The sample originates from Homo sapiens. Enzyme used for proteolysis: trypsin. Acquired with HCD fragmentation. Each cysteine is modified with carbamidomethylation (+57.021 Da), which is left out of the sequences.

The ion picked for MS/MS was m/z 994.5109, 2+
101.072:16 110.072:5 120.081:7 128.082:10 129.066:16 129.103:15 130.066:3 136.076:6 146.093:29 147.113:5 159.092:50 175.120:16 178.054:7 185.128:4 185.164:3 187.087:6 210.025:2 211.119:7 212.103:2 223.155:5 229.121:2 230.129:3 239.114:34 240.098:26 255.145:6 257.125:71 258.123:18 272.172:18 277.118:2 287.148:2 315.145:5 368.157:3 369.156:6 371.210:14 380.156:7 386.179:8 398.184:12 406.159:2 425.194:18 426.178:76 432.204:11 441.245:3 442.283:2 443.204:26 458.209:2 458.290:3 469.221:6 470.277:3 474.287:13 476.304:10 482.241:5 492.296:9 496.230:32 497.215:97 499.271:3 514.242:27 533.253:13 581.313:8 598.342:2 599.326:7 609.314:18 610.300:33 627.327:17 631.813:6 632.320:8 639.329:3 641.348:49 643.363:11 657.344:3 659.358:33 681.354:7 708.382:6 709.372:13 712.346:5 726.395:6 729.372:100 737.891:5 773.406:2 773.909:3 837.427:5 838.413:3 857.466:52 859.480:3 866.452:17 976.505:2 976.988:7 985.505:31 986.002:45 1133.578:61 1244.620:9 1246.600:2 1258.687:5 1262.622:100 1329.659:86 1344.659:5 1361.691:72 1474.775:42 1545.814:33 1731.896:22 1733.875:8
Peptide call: QQWALVEFEKPVTCPR
Confidence: 99%
Modified residues: only the fixed ones; Chemical formula: C90H138N24O25S; Cleavages seen: 13 of 15; Protein match: Selenocysteine-specific elongation factor (EEFSEC, P57772); Protein's organism: Homo sapiens; Observed mass: 1987.007 Da
Interpreted peaks: y(1) at 175.120, y(2) at 272.172, y(3) at 432.204, y(4) at 533.253, y(5) at 632.320, y(6) at 729.372, y(7) at 857.466, y(9) at 1133.578, y(10) at 1262.622, y(10)++ at 631.813, y(11) at 1361.691, y(11)++ at 681.354, y(12) at 1474.775, y(12)++ at 737.891, y(13) at 1545.814, y(13)++ at 773.406, y(14) at 1731.896, y(14)++ at 866.452, b(2) at 257.125, b(3) at 443.204, b(4) at 514.242, b(5) at 627.327, b(6) at 726.395, y(2)-NH3 at 255.145, y(6)-NH3 at 712.346, y(10)-H2O at 1244.620, y(11)-NH3 at 1344.659, b(2)-H2O at 239.114, b(2)-NH3 at 240.098, b(3)-H2O at 425.194, b(3)-NH3 at 426.178, b(4)-H2O at 496.230, b(4)-NH3 at 497.215, b(5)-H2O at 609.314, b(5)-NH3 at 610.300, b(6)-H2O at 708.382, b(6)-NH3 at 709.372, b(7)-H2O at 837.427, b(7)-NH3 at 838.413, a(1) at 101.072, precursor-H2O++ at 985.505, precursor-NH3++ at 986.002, internal AL at 185.128, internal VE at 229.121, internal WA-CO at 230.129, internal WA at 258.123, internal EF at 277.118, internal QW-CO at 287.148, internal QW at 315.145, internal WAL at 371.210, internal EFE at 406.159, internal PVTC at 458.209, internal WALV at 470.277, internal QWAL at 499.271, F immonium at 120.081, W immonium at 159.092, y(13)++ isotope at 773.909